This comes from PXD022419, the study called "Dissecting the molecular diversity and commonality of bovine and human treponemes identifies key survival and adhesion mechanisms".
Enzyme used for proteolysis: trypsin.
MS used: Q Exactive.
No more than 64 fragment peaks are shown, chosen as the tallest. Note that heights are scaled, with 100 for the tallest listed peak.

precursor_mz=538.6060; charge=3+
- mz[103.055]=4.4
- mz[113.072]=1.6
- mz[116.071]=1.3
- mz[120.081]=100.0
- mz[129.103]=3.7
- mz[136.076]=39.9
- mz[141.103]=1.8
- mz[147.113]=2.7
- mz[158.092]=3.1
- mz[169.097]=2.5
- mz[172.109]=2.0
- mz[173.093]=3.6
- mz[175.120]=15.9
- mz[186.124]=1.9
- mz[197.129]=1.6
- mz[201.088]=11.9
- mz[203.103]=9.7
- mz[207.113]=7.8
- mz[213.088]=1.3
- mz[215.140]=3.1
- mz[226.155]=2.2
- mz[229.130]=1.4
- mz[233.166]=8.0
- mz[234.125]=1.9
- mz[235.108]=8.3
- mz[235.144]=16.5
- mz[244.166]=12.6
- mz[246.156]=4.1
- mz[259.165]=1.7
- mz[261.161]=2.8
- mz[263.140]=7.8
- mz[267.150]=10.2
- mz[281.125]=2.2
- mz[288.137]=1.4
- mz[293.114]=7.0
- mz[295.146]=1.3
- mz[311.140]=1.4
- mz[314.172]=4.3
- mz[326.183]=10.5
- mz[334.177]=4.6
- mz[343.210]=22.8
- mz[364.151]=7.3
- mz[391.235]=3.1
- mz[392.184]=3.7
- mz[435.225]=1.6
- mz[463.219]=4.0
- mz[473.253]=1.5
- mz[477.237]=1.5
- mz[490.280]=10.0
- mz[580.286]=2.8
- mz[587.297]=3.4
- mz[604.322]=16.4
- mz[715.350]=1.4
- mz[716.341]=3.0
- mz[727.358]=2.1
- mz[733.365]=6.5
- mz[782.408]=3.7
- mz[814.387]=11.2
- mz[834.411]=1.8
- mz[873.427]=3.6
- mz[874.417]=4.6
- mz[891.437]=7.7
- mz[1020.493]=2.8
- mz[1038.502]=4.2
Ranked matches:
* VYAEIFGTENFPAR (confidence 0.99)
Modified residues: none | Chemical formula: C75H108N18O22 | Backbone bonds with an ion: 12 of 13 | Residues whose order the peaks leave open: V1-Y2
Peak assignments:
* 175.12 = y1
* 246.16 = y2
* 343.21 = y3
* 172.11 = y3^2
* 490.28 = y4
* 604.32 = y5
* 733.37 = y6
* 834.41 = y7
* 891.44 = y8
* 1038.50 = y9
* 263.14 = b2
* 334.18 = b3
* 463.22 = b4
* 158.09 = y1-NH3
* 229.13 = y2-NH3
* 326.18 = y3-NH3
* 473.25 = y4-NH3
* 587.30 = y5-NH3
* 715.35 = y6-H2O
* 716.34 = y6-NH3
* 873.43 = y8-H2O
* 874.42 = y8-NH3
* 1020.49 = y9-H2O
* 235.14 = a2
* 435.23 = a4
* 141.10 = int(PA-CO)
* 169.10 = int(PA)
* 173.09 = int(AE-CO)
* 201.09 = int(AE)
* 207.11 = int(YA-CO)
* 233.17 = int(IF-CO)
* 235.11 = int(YA)
* 261.16 = int(IF)
* 314.17 = int(AEI)
* 364.15 = int(YAE)
* 477.24 = int(YAEI)
* 120.08 = imm F
* 136.08 = imm Y